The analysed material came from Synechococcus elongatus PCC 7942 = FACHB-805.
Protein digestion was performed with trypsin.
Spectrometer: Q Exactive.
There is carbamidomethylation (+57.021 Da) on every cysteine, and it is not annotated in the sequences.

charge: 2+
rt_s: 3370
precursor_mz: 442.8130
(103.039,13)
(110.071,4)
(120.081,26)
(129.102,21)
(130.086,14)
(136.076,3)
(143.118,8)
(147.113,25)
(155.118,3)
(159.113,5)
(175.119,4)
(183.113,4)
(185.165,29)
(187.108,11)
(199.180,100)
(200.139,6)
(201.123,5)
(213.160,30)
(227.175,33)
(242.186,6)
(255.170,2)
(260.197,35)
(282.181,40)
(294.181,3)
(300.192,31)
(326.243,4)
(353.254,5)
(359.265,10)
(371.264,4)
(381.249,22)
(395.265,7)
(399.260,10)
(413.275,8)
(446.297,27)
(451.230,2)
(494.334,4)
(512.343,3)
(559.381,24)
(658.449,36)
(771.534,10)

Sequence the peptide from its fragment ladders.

From precursor m/z 442.8130 and charge 2+, the neutral mass comes to 883.611 Da.

y fragments, read from the C-terminus, starting with one water and one proton (19.018):
y1 147.113: +128.095 = K
y2 260.197: +113.084 = L/I
y3 359.265: +99.068 = V
y4 446.297: +87.032 = S
y5 559.381: +113.084 = L/I
y6 658.449: +99.068 = V
y7 771.534: +113.085 = L/I
Whole peptide (MH+) minus the last y ion: 113.08 = L/I

From the N-terminus, the b series, with one proton (1.007) as its origin:
b2 227.175: +226.168 = a gap consistent with L/I + L/I
b3 326.243: +99.068 = V

Peptide: LLVISVLK | calculated mass: 883.611 Da. These steps cannot tell L from I.

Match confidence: 0.99
Fragment assignments: 147.113 = y1 | 260.197 = y2 | 359.265 = y3 | 446.297 = y4 | 559.381 = y5 | 658.449 = y6 | 771.534 = y7 | 227.175 = b2 | 326.243 = b3 | 129.102 = y1-H2O | 130.086 = y1-NH3 | 242.186 = y2-H2O | 199.180 = a2 | 159.113 = internal SV-CO | 183.113 = internal IS-H2O | 185.165 = internal LV-CO | 187.108 = internal SV | 201.123 = internal IS | 213.160 = internal LV | 282.181 = internal VIS-H2O | 300.192 = internal VIS | 399.260 = internal VISV | 413.275 = internal LVIS